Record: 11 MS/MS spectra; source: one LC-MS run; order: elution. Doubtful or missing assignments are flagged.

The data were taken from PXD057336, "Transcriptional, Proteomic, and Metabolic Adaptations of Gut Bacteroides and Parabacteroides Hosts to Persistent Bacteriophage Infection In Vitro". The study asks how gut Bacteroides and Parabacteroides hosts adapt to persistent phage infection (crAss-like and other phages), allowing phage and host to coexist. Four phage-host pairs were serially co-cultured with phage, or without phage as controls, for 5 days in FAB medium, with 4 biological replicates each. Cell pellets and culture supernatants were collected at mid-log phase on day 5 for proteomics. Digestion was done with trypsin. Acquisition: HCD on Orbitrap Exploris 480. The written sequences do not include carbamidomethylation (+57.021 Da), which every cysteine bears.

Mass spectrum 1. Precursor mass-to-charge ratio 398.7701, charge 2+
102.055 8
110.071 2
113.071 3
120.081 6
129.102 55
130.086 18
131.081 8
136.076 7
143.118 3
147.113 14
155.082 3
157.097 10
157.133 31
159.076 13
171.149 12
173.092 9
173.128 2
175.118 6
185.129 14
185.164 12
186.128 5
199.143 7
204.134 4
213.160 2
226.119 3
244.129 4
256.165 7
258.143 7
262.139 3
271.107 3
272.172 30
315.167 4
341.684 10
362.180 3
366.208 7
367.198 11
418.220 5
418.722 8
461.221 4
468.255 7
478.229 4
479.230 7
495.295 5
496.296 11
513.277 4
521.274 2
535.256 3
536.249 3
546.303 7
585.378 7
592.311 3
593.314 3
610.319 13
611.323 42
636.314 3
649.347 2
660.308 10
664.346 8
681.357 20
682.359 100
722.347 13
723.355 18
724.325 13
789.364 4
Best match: unidentified

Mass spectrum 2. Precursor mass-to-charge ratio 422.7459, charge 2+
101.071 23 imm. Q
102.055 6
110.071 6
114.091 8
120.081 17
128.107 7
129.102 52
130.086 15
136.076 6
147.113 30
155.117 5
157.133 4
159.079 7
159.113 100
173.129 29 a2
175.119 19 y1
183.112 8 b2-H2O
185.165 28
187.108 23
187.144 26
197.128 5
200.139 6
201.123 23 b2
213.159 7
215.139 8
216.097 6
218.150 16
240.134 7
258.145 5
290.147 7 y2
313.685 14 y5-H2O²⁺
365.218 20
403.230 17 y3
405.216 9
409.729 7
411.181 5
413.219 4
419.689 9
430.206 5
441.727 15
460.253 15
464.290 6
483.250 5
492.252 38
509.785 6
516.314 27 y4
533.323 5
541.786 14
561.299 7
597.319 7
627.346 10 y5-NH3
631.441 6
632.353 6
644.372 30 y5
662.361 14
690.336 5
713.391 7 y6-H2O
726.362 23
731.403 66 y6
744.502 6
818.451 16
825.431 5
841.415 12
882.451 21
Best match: LSQLLDR
How sure: fair
Next best: ISQLIDR (speculative)
The I/L forms fit the peaks equally well.
Probable co-eluting peptide: SVVTGVEM(ox)FRK, charge 3, m/z 423.56; its peaks: y1 147.113, b2 187.108, y4 597.319, y5 726.362, y6 825.431, y7 882.451

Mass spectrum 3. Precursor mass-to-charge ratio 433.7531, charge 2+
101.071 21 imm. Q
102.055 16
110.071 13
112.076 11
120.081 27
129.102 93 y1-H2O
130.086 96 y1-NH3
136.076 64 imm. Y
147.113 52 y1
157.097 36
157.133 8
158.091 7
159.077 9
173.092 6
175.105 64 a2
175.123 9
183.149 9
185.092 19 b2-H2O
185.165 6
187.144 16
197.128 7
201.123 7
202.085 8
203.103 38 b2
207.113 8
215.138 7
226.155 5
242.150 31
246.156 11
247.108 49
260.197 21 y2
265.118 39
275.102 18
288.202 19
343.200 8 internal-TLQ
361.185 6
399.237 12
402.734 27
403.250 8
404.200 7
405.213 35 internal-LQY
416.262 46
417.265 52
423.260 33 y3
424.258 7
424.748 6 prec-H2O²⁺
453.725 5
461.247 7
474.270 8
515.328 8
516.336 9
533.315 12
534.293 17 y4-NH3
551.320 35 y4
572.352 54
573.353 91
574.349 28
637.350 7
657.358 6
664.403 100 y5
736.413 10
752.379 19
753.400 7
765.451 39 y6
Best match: TTLQYLK
How sure: firm

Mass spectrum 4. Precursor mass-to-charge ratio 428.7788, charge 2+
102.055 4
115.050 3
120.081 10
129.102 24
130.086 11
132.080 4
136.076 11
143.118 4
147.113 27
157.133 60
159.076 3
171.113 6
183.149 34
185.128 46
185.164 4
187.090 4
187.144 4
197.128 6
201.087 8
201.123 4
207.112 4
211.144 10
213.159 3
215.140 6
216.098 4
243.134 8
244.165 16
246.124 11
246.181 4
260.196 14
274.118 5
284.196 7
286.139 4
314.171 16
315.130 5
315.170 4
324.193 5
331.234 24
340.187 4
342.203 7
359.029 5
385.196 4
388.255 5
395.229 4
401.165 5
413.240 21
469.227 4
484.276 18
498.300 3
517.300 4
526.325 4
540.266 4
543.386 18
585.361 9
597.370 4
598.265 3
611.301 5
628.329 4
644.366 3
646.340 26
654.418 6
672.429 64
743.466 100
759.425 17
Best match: no reliable match

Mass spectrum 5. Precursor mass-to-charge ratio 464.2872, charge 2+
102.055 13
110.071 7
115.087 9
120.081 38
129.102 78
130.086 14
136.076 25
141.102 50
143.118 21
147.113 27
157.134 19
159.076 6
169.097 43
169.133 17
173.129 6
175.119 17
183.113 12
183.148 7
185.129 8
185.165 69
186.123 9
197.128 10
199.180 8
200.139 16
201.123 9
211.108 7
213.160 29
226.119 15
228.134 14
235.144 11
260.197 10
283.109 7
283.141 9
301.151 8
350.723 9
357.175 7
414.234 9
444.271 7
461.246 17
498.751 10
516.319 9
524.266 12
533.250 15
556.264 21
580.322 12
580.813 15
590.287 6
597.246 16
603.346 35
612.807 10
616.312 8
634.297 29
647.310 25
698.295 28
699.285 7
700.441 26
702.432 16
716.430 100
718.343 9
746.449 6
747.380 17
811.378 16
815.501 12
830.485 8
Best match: no reliable match

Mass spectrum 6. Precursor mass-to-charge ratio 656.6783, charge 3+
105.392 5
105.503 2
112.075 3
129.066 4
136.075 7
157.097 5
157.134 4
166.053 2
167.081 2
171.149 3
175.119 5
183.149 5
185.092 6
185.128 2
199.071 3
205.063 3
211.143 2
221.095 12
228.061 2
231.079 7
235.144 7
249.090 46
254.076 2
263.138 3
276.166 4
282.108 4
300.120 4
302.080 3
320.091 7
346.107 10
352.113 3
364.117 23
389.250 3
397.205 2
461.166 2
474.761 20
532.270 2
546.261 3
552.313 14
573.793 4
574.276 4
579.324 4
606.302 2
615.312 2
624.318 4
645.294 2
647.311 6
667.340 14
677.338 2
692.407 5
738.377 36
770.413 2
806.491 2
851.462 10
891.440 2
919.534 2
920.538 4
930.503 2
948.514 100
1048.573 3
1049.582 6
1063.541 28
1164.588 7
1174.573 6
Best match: unknown
A peptide near this m/z would explain some peaks: M(ox)TDPIADYLTR, charge 2, m/z 656.32; its peaks: y1 175.119, b2 249.090, y2 276.166, b3 364.117, y3 389.250, y4 552.313, b6 645.294, y5 667.340, y6 738.377, y7 851.462, y8 948.514, y9 1063.541, y10 1164.588

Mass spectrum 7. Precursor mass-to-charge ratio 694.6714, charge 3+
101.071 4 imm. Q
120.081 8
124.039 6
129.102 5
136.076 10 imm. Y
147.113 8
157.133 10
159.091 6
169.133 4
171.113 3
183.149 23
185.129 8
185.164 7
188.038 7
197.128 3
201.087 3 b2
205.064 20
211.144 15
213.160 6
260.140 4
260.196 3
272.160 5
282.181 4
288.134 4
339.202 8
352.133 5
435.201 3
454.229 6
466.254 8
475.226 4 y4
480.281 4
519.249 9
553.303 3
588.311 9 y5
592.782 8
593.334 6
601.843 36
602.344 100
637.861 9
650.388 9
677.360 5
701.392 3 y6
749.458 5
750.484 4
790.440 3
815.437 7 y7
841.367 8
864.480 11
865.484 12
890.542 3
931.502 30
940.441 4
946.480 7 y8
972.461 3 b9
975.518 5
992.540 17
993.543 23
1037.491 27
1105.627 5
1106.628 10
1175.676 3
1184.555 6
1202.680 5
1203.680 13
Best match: AEADKTVEQYMNLIDNAR at M+1
How sure: good
Probable co-eluting peptide: LAPLQDVGLGYIK, charge 2, m/z 693.90; its peaks: y1 147.113, b2 185.129, y2 260.196, b3 282.181, y4 480.281, y6 650.388, y7 749.458, y8 864.480, y9 992.540, y10 1105.627, y11 1202.680

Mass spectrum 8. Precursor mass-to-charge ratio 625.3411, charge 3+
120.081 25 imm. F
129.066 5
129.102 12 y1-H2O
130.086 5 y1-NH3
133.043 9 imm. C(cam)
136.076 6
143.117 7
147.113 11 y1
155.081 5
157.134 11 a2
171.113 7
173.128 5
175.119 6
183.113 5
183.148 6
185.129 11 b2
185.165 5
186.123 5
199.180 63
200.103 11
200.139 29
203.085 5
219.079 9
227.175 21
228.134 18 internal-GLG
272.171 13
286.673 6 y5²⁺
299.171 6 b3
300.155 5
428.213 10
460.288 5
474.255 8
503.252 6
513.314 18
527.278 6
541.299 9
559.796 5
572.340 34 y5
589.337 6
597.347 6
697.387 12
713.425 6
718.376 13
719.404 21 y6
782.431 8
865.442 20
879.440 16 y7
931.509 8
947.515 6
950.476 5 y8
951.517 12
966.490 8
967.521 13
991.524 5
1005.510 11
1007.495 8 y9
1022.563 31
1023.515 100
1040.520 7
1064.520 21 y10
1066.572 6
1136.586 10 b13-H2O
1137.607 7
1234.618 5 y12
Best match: IANAGIVGLGGACFPTQVK at M+1
How sure: good
Probable co-eluting peptide: IIGTFEEITAR, charge 2, m/z 625.34; its peaks: y1 175.119, b2 227.175, y4 460.288, y6 718.376, y7 865.442, y8 966.490, y9 1023.515

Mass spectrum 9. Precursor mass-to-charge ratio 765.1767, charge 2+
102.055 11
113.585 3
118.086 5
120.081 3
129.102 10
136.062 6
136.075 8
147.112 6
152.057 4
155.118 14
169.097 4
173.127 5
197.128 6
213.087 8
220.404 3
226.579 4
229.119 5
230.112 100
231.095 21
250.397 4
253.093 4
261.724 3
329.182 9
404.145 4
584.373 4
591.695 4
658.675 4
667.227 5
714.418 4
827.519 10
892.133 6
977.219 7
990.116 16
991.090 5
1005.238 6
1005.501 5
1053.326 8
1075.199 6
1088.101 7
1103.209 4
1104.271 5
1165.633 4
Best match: unassigned

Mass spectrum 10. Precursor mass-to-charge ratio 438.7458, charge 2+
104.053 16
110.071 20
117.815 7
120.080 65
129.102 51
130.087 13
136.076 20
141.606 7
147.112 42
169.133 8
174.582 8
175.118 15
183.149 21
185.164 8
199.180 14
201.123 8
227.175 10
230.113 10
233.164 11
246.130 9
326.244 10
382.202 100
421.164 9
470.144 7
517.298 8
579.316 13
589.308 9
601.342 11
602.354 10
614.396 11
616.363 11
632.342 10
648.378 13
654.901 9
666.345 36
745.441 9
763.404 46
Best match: no reliable match

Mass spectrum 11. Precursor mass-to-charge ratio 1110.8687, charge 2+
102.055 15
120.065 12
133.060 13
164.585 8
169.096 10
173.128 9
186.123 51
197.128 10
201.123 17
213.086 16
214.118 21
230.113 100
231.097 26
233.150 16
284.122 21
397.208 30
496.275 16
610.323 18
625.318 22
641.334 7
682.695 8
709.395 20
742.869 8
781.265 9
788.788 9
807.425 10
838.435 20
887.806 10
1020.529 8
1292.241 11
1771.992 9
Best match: no peptide assigned